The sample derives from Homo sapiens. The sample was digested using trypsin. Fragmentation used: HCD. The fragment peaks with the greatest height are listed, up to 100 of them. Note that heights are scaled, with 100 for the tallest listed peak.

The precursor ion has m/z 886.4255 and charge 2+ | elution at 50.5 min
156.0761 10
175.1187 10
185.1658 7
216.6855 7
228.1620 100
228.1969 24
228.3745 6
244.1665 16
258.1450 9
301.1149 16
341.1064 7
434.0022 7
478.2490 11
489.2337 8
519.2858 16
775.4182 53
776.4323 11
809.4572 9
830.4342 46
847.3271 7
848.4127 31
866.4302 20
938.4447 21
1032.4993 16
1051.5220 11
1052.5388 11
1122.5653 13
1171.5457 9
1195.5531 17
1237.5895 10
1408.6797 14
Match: ISYGNDALM[Dioxidation]PSLTETK, probability 0.40
Annotated peaks:
* 478.25 = y4
* 775.42 = y7
* 938.44 = y8
* 1051.52 = y9
* 1122.57 = y10
* 1237.59 = y11
* 301.11 = internal NDA